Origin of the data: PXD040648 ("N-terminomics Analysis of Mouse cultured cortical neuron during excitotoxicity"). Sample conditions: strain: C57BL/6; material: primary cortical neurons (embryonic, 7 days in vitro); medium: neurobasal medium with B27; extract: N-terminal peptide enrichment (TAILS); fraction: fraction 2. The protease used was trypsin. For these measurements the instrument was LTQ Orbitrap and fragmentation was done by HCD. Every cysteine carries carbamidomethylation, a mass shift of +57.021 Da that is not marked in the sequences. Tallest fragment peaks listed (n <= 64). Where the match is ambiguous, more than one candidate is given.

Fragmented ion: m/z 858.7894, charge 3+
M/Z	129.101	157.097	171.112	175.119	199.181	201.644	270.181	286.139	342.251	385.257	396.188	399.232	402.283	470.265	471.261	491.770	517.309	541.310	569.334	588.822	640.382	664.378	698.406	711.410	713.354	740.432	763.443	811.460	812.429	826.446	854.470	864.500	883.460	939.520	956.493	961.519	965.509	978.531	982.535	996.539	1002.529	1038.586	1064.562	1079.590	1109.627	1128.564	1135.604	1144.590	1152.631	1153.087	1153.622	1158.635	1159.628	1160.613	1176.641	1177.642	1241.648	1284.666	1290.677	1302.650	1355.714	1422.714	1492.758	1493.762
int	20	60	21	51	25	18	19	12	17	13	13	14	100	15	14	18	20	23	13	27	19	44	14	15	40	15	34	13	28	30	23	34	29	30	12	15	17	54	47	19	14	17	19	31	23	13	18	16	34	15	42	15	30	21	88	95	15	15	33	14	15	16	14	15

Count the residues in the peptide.
Length: 23 residues.

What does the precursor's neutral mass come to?
The neutral mass is 2573.346 Da, from (m/z − 1.00728) × 3.

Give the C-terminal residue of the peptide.
R, arginine.

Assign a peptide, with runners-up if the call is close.
(+28.03)-LIGDAAK(+28.03)NQVAM(+15.99)NPTNTVFDAK(+28.03)R (fairly confident)

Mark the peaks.
175.119 is y1, 201.644 is y3++, 286.139 is internal IGD, 385.257 is y3-NH3, 399.232 is internal K(+28.03)NQ, 402.283 is y3, 517.309 is y4, 569.334 is b6, 588.822 is y10++, 664.378 is y5, 763.443 is y6, 864.500 is y7, 961.519 is y8-NH3, 978.531 is y8, 1079.590 is y9, 1158.635 is y10-H2O, 1159.628 is y10-NH3, 1176.641 is y10, 1177.642 is y10 isotope, 1290.677 is y11

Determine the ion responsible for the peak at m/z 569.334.
What appears at m/z 569.334 is b6, namely the first 6 residues (LIGDAA), charge 1+.

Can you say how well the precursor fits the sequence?
The mass error is -6.7 ppm, as the calculated m/z is 858.7951.